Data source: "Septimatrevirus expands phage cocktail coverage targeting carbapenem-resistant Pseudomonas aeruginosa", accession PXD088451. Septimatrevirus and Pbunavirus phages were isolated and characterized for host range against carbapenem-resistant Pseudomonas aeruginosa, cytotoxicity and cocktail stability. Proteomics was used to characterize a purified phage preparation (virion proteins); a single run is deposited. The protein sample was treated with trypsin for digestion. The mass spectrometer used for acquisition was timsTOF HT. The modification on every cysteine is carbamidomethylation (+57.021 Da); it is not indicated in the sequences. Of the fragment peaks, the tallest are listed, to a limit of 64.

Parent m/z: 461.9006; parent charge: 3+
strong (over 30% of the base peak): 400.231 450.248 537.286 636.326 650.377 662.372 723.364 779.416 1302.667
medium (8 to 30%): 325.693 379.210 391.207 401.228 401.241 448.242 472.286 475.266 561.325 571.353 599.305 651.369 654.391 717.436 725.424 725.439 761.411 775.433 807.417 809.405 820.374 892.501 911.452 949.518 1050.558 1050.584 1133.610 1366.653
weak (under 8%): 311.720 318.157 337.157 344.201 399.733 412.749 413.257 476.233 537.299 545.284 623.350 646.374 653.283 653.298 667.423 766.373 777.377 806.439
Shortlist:
1. WM[Oxidation]TGIEIHPGAR: 99%
Mods: oxidation on M2
Elemental formula: C61H94N18O17S
Bond coverage: 8 of 11
Fragment matches: 325.693 = y6++, 400.231 = y4+, 475.266 = y9++, 537.286 = y5+, 599.305 = y11++, 650.377 = y6+, 761.411 = y7-H2O+, 779.416 = y7+, 892.501 = y8+, 949.518 = y9+, 1050.558 = y10+, 1133.610 = y11-CH4SO+